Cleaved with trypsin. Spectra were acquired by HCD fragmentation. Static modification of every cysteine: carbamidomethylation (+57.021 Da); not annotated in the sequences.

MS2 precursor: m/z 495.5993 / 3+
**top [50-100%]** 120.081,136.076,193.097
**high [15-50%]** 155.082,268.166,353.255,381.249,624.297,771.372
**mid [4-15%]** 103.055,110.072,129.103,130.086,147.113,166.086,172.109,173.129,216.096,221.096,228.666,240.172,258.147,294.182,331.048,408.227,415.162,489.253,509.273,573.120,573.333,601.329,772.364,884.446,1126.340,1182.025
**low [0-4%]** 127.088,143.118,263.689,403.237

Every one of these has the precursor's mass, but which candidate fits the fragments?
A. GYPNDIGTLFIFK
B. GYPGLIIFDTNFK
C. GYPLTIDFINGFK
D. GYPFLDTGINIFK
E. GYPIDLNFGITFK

Option B. b and y ions with a match: 3 for A, 9 for B, 3 for C, 3 for D and 3 for E.

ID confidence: near certain
Interpreted peaks: 120.081: imm F; 127.088: internal PG-CO; 129.103: y1-H2O; 130.086: y1-NH3; 136.076: imm Y; 147.113: y1; 155.082: internal PG; 193.097: a2; 221.096: b2; 268.166: internal PGL; 294.182: y2; 381.249: internal PGLI; 408.227: y3; 509.273: y4; 601.329: b6; 624.297: y5; 771.372: y6; 884.446: y7